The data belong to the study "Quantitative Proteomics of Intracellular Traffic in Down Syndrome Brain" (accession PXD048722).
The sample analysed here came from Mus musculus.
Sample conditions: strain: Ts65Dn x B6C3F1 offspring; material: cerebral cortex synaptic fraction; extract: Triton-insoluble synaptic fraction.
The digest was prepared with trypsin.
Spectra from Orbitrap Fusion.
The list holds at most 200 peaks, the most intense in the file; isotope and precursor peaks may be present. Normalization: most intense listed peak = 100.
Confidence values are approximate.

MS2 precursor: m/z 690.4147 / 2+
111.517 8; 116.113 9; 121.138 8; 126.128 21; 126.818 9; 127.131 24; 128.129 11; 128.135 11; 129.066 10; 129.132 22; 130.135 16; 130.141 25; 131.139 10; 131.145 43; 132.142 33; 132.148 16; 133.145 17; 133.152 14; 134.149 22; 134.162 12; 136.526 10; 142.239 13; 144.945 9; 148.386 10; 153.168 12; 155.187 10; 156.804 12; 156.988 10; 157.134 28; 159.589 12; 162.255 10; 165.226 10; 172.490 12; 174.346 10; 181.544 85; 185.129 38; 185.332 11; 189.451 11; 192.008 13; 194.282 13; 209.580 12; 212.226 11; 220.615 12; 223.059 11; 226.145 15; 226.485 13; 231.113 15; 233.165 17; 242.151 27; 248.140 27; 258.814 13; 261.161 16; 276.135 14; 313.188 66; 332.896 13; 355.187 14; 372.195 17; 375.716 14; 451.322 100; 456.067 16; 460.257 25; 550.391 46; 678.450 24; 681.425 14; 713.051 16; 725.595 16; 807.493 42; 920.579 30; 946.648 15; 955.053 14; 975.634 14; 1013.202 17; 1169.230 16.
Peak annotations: 451.322 -> y1 +K(tmtpro), 550.391 -> y2 +V, 678.450 -> y3 +Q, 807.493 -> y4 +E, 920.579 -> y5 +L, 185.129 -> b2 +AL, 313.188 -> b3 +Q, 460.257 -> b4 +F, 157.134 -> a2, 126.128 -> reporter ion, 127.131 -> reporter ion, 128.129 -> reporter ion, 128.135 -> reporter ion, 129.132 -> reporter ion, 130.135 -> reporter ion, 130.141 -> reporter ion, 131.139 -> reporter ion, 131.145 -> reporter ion, 132.142 -> reporter ion, 132.148 -> reporter ion, 133.145 -> reporter ion, 133.152 -> reporter ion, 134.149 -> reporter ion
Leading candidate: ALQFLEQVK(tmtpro) - 99%
PTMs: a TMTpro tag on K9
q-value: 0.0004
Protein: T-complex protein 1 subunit zeta (Cct6a, P80317)
Residues: 130-138
Species: Mus musculus
Neutral mass: 1378.815 Da